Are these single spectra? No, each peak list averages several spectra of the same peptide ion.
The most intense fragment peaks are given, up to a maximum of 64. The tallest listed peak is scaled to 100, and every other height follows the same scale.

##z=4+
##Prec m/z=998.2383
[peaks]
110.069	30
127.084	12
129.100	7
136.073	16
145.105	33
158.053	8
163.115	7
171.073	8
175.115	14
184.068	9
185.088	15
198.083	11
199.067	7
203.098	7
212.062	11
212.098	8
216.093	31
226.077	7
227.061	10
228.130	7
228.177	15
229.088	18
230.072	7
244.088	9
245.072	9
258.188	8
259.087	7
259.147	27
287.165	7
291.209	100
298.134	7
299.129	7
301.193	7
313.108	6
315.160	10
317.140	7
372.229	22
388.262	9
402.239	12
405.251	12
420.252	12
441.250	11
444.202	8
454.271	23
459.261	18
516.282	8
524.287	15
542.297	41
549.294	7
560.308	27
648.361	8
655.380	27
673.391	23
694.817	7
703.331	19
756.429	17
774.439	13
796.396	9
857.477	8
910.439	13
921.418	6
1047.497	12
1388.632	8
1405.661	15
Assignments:
291.21	y1 +K(+144.10)
454.27	y2 +Y
796.40	y5 +NNN
910.44	y6 +N
1047.50	y7 +H
1405.66	y10 +PFN
703.33	y10++
259.15	b1 +(+144.10)-N
372.23	b2 +I
459.26	b3 +S
560.31	b4 +T
673.39	b5 +I
774.44	b6 +T
1388.63	y10-NH3
694.82	y10-NH3++
441.25	b3-H2O
542.30	b4-H2O
655.38	b5-H2O
756.43	b6-H2O
857.48	b7-H2O
185.09	internal-TT-H2O
198.08	internal-TN-H2O
203.10	internal-TT
216.09	internal-TN
229.09	internal-NN
299.13	internal-TTN-H2O
317.14	internal-TTN
110.07	Imm-H
136.07	Imm-Y
145.11	tag ion
Match: (+144.10)-NISTITTNTNNTSATTTNTSVTTTPFNHNNNNYK(+144.10)
ID confidence: good
Close rivals: -
Modifications: an iTRAQ 4-plex tag on the N-terminus and an iTRAQ 4-plex tag on K34; Chemical formula: C160[13C]6H265N49[15N]2O63; Order taken from the database: T7-T24, P25-N27

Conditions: Source species: Plasmodium falciparum. Fragment ions were generated by HCD.